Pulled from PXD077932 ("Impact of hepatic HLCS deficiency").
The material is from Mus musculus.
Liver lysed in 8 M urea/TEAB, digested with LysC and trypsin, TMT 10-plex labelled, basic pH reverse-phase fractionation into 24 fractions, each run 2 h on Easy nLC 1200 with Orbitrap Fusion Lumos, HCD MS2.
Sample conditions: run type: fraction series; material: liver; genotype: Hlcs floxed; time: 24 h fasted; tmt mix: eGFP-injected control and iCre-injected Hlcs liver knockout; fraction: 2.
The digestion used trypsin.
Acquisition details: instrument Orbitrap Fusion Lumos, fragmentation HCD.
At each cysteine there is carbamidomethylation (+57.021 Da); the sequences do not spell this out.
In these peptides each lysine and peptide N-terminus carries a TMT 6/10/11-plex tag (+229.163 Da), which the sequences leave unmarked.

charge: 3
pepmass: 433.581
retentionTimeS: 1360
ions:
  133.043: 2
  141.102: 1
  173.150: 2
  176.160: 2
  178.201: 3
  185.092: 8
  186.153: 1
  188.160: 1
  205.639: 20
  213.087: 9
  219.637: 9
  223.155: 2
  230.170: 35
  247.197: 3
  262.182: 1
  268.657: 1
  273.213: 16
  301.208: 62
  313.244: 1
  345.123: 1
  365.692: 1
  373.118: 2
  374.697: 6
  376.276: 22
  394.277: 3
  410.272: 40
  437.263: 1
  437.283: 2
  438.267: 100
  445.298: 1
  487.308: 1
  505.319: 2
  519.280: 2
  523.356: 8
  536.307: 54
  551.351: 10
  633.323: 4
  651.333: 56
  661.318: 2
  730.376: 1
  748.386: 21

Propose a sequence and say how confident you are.
AHLPDCK, very strong, 99%

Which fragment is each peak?
ion	m/z
y1+	376.276
y2+	536.307
y2++	268.657
y3+	651.333
y4+	748.386
y4++	374.697
b1+	301.208
b2+	438.267
b2++	219.637
b3+	551.351
y2-NH3+	519.280
y3-H2O+	633.323
y4-H2O+	730.376
y4-H2O++	365.692
a1+	273.213
a2+	410.272
a3+	523.356
int(PD-CO)	185.092
int(PD)	213.087
int(PDC)	373.118
imm C(cam)	133.043
intact tag	230.170

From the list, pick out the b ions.
b1, b2 and b3.

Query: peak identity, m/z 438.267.
The peak at m/z 438.267 comes from b2+, that is, the first 2 residues (AH), charge 1+.

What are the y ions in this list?
y1, y2, y3 and y4.